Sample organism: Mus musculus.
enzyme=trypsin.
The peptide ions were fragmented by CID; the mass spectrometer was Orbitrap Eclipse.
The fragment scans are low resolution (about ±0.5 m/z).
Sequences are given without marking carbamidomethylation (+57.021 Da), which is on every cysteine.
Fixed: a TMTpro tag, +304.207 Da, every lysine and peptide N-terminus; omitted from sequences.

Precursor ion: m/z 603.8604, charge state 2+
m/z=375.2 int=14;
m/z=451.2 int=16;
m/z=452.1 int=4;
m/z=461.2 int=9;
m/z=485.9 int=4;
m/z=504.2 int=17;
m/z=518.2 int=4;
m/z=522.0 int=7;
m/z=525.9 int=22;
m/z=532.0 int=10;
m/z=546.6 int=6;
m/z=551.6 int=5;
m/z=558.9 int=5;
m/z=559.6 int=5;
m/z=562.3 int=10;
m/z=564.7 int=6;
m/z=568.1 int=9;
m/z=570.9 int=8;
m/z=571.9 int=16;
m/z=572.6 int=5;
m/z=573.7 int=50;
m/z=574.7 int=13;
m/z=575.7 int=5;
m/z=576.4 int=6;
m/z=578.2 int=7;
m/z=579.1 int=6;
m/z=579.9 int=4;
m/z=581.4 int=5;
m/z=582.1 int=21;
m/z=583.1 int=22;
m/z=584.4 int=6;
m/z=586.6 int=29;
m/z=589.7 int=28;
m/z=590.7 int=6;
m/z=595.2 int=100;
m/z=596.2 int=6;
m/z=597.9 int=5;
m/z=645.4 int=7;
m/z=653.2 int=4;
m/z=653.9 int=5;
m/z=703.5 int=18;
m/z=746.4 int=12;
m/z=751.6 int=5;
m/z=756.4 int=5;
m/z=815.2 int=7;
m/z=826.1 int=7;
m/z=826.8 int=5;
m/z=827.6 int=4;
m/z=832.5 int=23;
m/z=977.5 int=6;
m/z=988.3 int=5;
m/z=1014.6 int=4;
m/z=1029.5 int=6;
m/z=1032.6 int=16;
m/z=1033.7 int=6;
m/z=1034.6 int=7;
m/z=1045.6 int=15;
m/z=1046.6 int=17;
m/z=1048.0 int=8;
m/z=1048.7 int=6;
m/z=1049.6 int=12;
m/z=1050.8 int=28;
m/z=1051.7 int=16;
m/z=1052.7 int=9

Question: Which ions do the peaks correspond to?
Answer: [(375.2, "y3 +VTR"), (504.2, "y4 +E"), (746.4, "y6 +LE"), (461.2, "b1 +R"), (703.5, "b3 +LE"), (832.5, "b4 +E"), (1032.6, "b6 +VT"), (1014.6, "b6-H2O"), (595.2, "parent-H2O^2"), (1033.7, "b6 iso1")]

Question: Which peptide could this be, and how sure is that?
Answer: RLEEVTR
Confidence: 85%

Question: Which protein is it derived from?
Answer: Ribosome-binding protein 1 (Rrbp1, Q99PL5), residues 1086 to 1092 (not unique: other genes encoding it, 2).

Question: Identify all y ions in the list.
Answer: y3, y4 and y6.

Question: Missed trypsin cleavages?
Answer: The number of missed sites is 1: after R1.